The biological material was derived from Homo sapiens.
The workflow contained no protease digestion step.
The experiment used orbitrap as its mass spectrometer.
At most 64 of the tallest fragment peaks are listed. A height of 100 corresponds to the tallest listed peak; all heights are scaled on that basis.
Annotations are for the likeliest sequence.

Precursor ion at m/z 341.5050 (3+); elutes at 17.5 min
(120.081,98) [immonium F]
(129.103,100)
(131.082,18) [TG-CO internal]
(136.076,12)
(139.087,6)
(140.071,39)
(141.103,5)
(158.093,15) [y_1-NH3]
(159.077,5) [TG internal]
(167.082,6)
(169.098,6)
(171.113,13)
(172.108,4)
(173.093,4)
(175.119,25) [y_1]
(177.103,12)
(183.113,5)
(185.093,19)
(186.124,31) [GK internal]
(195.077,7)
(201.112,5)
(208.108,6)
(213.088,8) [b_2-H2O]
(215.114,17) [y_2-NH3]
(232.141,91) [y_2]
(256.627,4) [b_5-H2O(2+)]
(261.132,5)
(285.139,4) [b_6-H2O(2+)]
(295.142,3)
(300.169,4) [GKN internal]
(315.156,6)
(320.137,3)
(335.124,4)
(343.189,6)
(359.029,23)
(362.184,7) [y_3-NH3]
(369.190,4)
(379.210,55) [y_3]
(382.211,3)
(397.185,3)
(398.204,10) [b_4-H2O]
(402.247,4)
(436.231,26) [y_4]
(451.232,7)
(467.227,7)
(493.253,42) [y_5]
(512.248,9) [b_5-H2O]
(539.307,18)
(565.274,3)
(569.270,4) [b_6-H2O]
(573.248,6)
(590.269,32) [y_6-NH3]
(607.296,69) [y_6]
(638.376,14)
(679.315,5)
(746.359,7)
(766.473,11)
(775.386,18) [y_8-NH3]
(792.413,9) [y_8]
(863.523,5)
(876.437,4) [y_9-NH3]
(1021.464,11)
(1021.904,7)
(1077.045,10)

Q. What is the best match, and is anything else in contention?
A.
  ETGKNGGFGR (99%)

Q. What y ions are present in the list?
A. y1, y2, y3, y4, y5, y6 and y8.

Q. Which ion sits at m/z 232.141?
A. m/z 232.141 is labelled y_2, which refers to the last 2 residues (GR), charge 1+.

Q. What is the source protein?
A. Collagen alpha-3(VI) chain (COL6A3, P12111), residues 2193 to 2202.

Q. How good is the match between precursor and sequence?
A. From the calculated m/z, 341.5053, an error of -0.9 ppm follows.